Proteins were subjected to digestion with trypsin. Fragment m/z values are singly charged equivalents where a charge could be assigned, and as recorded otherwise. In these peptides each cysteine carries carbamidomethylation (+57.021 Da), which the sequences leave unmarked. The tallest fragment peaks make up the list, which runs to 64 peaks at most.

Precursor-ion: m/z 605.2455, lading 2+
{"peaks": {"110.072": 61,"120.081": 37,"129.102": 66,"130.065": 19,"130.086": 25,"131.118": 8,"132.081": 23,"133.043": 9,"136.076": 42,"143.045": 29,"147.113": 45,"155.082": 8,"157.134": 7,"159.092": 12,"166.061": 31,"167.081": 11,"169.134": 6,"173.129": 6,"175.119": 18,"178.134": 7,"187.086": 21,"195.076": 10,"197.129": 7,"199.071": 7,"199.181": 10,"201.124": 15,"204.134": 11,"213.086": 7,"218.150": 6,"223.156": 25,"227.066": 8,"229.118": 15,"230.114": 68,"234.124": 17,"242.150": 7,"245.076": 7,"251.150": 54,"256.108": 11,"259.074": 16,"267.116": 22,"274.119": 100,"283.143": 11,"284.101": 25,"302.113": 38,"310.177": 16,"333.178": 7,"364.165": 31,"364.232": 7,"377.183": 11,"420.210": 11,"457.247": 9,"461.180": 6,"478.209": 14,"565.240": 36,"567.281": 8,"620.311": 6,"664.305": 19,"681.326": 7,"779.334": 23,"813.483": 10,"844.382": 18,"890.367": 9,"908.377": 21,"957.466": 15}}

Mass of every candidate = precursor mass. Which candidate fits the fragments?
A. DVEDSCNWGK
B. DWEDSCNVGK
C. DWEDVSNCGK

Candidate C, DWEDVSNCGK. Matches (b and y ions) = 2 for A, 6 for B and 9 for C.

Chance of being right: 99%
Identified fragments: 129.102 is y1-H2O; 130.086 is y1-NH3; 133.043 is imm(C(cam)); 147.113 is y1; 159.092 is imm(W); 204.134 is y2; 274.119 is a2; 284.101 is b2-H2O; 302.113 is b2; 364.165 is y3; 461.180 is y4-NH3; 478.209 is y4; 565.240 is y5; 664.305 is y6; 779.334 is y7; 890.367 is y8-H2O; 908.377 is y8